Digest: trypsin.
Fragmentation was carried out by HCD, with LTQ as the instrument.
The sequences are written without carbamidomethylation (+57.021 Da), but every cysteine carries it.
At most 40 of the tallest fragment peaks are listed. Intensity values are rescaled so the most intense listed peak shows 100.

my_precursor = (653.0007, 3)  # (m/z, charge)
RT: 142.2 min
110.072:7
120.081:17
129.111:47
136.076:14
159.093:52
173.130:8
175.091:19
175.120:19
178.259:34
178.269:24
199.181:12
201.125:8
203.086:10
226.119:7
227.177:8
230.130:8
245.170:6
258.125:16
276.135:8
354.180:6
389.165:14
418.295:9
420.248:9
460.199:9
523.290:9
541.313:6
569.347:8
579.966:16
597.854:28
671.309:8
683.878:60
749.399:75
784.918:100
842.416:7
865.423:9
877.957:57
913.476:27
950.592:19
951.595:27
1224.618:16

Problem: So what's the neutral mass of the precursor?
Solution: The neutral mass is 1955.980 Da, from (m/z − 1.00728) × 3.

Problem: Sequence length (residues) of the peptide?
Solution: Residue count: 17.

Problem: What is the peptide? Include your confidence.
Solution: MAWAMGDIIENRPPLSR
Estimated confidence: 99%

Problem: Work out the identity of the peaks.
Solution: y14^2 (784.918), y13^2 (749.399), y12^2 (683.878), y15^2 (877.957), immonium W (159.093), y10^2 (597.854), y16^2 (913.476), a2 (175.091), y1 (175.120), int. AW (258.125), b3 (389.165), int. II-CO (199.181), b2 (203.086), b4 (460.199), y7^2 (420.248), y5 (569.347), int. AW-CO (230.130), int. LS (201.125), int. LS-CO (173.130), int. II (227.177), y9^2 (541.313)